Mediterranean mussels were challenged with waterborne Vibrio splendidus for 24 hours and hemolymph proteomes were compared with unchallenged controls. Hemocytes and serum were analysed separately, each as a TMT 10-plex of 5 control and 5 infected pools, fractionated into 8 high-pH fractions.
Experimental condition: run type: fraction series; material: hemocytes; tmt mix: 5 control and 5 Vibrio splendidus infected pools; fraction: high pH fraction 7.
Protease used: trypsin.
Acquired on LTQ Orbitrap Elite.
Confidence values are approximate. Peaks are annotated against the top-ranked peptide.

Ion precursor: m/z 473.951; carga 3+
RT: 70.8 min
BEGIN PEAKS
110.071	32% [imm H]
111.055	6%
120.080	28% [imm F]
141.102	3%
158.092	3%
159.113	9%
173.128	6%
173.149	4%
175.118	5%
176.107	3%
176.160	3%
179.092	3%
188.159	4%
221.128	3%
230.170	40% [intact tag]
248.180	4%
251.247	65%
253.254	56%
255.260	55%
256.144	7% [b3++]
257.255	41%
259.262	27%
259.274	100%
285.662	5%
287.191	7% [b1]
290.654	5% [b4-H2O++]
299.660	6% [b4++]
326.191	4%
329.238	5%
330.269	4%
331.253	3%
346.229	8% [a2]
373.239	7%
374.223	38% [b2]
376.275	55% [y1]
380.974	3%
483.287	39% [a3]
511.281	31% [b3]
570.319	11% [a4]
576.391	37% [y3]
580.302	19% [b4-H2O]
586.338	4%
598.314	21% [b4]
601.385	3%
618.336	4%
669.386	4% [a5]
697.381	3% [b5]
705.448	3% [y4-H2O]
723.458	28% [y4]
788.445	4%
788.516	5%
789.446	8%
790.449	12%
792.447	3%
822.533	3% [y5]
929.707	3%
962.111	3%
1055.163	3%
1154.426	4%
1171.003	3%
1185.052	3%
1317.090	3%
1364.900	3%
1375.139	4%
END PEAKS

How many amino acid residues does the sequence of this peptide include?
9 residues in total.

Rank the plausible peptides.
[+229.1629]-GSHSVFTVK[+229.1629]
Estimated probability: 99%

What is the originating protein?
Integrin alpha 9 (MGAL_10B013679, A0A8B6HJY6), residues 720 to 728.

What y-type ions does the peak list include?
y1, y3, y4 and y5.

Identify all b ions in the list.
b1, b2, b3, b4 and b5.

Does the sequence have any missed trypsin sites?
Missed sites: 0.